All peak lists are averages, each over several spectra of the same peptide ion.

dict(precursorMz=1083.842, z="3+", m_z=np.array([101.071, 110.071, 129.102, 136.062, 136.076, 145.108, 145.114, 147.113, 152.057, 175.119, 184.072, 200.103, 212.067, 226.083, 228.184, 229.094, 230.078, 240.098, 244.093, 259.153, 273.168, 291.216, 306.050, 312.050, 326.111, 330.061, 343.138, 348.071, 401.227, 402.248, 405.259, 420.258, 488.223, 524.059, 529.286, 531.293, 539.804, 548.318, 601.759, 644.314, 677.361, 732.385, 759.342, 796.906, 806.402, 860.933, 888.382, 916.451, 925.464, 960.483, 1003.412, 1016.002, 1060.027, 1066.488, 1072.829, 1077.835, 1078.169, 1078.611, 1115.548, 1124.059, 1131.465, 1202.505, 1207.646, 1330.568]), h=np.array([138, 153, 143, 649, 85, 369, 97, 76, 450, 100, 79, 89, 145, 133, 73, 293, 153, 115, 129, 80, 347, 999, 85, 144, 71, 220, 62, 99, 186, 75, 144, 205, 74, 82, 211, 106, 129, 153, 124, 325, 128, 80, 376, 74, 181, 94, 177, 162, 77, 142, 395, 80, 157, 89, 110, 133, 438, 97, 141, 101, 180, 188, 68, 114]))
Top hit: (+144.10)-QQQDDEDQAQAQQEQQEK(+144.10)EEQEK(+144.10)
Posterior probability: 0.99
Formula: C122[13C]9H209N38[15N]3O55; Intensity explained: 61%; Bond coverage: 20 of 22; Residues the ladder does not order: A11-Q12
Fragment annotation: 291.216 y1, 420.258 y2, 548.318 y3, 677.361 y4, 806.402 y5, 539.804 y6²⁺, 1207.646 y7, 732.385 y9²⁺, 796.906 y10²⁺, 860.933 y11²⁺, 960.483 y13²⁺, 1060.027 y15²⁺, 1124.059 y16²⁺, 273.168 b1, 401.227 b2, 529.286 b3, 644.314 b4, 759.342 b5, 888.382 b6, 1003.412 b7, 1131.465 b8, 1202.505 b9, 1330.568 b10, 402.248 y2-H2O, 531.293 y3-NH3, 916.451 y12-NH3²⁺, 1016.002 y14-NH3²⁺, 1115.548 y16-NH3²⁺, 1077.835 p-H2O³⁺, 1078.169 p-NH3³⁺, 200.103 internal QA, 244.093 internal QD, 101.071 immonium Q, 145.108 tag ion

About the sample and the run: Taxonomy: Plasmodium falciparum. Fragmentation type: HCD.